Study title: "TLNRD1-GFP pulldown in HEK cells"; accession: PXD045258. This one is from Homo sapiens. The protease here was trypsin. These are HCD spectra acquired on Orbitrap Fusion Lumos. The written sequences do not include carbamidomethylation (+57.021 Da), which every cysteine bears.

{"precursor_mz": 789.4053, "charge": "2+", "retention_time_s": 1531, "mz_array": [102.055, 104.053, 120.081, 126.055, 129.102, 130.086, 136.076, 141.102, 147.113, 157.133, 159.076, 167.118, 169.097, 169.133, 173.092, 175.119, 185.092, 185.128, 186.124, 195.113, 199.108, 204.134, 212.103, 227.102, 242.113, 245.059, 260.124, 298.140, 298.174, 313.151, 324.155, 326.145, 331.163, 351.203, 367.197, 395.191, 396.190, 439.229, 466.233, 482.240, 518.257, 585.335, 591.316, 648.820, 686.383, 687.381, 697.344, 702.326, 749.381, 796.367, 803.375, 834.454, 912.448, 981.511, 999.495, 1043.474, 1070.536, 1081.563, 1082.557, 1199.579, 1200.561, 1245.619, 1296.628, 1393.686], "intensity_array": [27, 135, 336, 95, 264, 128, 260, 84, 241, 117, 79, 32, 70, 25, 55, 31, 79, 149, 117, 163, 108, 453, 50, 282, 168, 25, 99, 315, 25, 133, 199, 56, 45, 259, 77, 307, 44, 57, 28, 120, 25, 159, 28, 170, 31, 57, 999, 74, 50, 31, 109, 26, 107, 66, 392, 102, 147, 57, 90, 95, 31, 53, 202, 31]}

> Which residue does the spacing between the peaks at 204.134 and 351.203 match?
Peak-to-peak difference 147.069; matches phenylalanine (F), residue mass 147.068.

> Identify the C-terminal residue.
Lysine [K].

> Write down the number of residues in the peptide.
Peptide length = 15 residues.

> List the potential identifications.
1) IAPPEAPVTGYMFGK (0.99)

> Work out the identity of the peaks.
{"imm. E": 102.055, "imm. M": 104.053, "imm. F": 120.081, "y1-18": 129.102, "y1-17": 130.086, "imm. Y": 136.076, "int(AP-28)": 141.102, "y1": 147.113, "a2": 157.133, "int(TG)": 159.076, "b2-18": 167.118, "int(AP)": 169.097, "b2": 185.128, "y2-18": 186.124, "int(PP)": 195.113, "int(PE-28)": 199.108, "y2": 204.134, "int(PE)": 227.102, "int(PEA)": 298.140, "int(PVT)": 298.174, "int(PPE)": 324.155, "y3": 351.203, "int(APPE)": 395.191, "y4": 482.240, "int(PPEAPV)": 591.316, "y12^2": 648.820, "y13^2": 697.344, "y6": 702.326, "y7": 803.375, "y9": 999.495, "y10": 1070.536, "y11": 1199.579, "y12": 1296.628, "y13": 1393.686}

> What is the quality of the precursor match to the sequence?
The theoretical value, m/z 789.4053, yields a relative error of +0.1 ppm.

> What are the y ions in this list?
y1, y2, y3, y4, y6, y7, y9, y10, y11, y12 and y13.

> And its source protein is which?
Poly [ADP-ribose] polymerase 1 (PARP1, P09874), residues 879 to 893.

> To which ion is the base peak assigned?
m/z 697.344 is identified as y13^2, representing the last 13 residues (PPEAPVTGYMFGK), charge 2+.